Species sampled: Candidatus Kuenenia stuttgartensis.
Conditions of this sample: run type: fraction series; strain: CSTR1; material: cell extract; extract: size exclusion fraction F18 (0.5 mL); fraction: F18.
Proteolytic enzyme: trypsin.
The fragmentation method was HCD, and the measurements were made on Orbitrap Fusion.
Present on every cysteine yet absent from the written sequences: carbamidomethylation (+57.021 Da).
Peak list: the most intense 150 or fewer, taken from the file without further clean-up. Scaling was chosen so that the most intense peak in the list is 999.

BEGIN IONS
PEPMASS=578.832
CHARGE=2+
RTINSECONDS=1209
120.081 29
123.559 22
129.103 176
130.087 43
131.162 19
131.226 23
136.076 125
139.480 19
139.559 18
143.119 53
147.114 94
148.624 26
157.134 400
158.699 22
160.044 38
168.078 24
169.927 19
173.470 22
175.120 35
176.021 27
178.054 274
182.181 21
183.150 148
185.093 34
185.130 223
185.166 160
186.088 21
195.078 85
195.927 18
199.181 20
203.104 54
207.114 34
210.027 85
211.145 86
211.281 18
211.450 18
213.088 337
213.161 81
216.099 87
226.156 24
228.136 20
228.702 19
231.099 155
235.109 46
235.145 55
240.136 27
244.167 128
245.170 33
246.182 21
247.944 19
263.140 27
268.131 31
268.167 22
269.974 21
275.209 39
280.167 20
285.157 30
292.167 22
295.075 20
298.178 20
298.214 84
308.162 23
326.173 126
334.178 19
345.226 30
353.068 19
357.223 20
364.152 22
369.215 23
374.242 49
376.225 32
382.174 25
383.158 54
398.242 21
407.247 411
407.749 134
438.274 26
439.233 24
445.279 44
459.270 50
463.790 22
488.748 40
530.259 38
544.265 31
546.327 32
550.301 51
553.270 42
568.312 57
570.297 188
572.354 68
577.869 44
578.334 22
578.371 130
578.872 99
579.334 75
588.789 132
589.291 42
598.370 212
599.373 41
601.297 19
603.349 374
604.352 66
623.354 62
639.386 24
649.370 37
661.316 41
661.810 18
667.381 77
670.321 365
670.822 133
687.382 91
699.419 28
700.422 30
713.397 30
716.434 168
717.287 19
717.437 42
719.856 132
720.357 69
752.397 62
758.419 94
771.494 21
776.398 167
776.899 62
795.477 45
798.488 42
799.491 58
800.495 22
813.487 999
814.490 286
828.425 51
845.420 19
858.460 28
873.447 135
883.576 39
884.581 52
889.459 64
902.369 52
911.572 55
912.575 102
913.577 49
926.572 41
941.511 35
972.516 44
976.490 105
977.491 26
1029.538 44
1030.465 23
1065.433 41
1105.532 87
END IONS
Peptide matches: {"ETIPLGTAGAVK": "99%"}
Matched intensity: 34%; Backbone bonds with an ion: 9 of 11; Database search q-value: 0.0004; Measured neutral mass: 1155.649 Da
Matched peaks: 147.114 = y1, 246.182 = y2, 374.242 = y4, 445.279 = y5, 546.327 = y6, 603.349 = y7, 716.434 = y8, 813.487 = y9, 407.247 = y9^2, 926.572 = y10, 463.790 = y10^2, 231.099 = b2, 129.103 = y1-H2O, 130.087 = y1-NH3, 795.477 = y9-H2O, 398.242 = y9-H2O^2, 213.088 = b2-H2O, 326.173 = b3-H2O, 203.104 = a2, 228.136 = internal-GAV, 268.167 = internal-PLG, 369.215 = internal-PLGT, 407.749 = y9^2+i, 604.352 = y7+i, 717.437 = y8+i, 814.490 = y9+i